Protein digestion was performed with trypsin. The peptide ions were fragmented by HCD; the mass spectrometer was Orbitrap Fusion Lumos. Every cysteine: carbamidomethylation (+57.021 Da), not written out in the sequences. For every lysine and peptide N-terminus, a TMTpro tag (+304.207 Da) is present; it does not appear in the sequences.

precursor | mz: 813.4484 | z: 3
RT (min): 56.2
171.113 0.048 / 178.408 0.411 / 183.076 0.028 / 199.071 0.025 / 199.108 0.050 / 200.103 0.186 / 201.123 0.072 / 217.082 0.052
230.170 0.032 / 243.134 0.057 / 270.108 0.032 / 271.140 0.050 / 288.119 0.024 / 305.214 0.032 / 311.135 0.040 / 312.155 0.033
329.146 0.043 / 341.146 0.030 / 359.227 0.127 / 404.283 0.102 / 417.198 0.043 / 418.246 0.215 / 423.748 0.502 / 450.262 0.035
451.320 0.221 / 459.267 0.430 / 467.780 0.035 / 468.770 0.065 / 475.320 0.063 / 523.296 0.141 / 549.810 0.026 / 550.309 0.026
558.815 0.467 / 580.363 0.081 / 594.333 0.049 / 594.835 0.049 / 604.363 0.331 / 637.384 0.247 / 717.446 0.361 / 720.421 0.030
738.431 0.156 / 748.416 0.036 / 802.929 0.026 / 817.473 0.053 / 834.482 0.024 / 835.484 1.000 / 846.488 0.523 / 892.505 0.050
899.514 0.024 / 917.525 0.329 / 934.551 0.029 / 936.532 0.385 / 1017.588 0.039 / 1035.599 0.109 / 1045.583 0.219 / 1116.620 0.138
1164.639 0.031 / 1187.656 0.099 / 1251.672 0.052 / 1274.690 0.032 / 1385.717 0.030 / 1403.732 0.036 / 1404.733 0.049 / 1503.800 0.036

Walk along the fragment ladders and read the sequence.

The neutral mass of the precursor (m/z 813.4484, 3+) is 2437.323 Da.

y series | from C-terminus | start H2O + H+ (19.018):
y1 451.320: +432.302 = K(+304.21)
y2 580.363: +129.043 = E
y3 637.384: +57.021 = G
y4 738.431: +101.047 = T
y5 835.484: +97.053 = P
y6 936.532: +101.048 = T
y7 1035.599: +99.067 = V
y8 1164.639: +129.040 = E
y9 1251.672: +87.033 = S
Between the last y ion and the whole peptide (MH+): 1186.66 = a stretch of undetermined residues

b series read N-terminus first; origin at a proton (1.007):
b1 404.283: +403.276 = V with the terminal +304.21
b2 475.320: +71.037 = A
b3 604.363: +129.043 = E
b4 717.446: +113.083 = L/I
b5 846.488: +129.042 = E
b6 917.525: +71.037 = A
b7 1045.583: +128.058 = Q
b8 1116.620: +71.037 = A
b9 1187.656: +71.036 = A
b10 1274.690: +87.034 = S
b11 1403.732: +129.042 = E

Matched to VAELEAQAASEVTPTGEK, 2437.320 Da calc. Note that the steps do not separate L from I.

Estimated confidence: 0.99
Ions assigned: 171.11 int(TP-CO) | 199.07 int(SE-H2O) | 199.11 int(TP) | 200.10 int(AQ) | 201.12 int(VT) | 217.08 int(SE) | 243.13 int(EL) | 270.11 int(ASE-H2O) | 271.14 int(AQA) | 288.12 int(ASE) | 305.21 whole tag | 311.14 int(EAQ-H2O) | 329.15 int(EAQ) | 404.28 b1 | 417.20 int(SEVT) | 418.25 y5++ | 451.32 y1 | 468.77 y6++ | 475.32 b2 | 580.36 y2 | 604.36 b3 | 637.38 y3 | 717.45 b4 | 720.42 y4-H2O | 738.43 y4 | 817.47 y5-H2O | 835.48 y5 | 846.49 b5 | 899.51 b6-H2O | 917.53 b6 | 936.53 y6 | 1017.59 y7-H2O | 1035.60 y7 | 1045.58 b7 | 1116.62 b8 | 1164.64 y8 | 1187.66 b9 | 1251.67 y9 | 1274.69 b10 | 1385.72 b11-H2O | 1403.73 b11 | 1404.73 b11 isotope | 1503.80 y12-H2O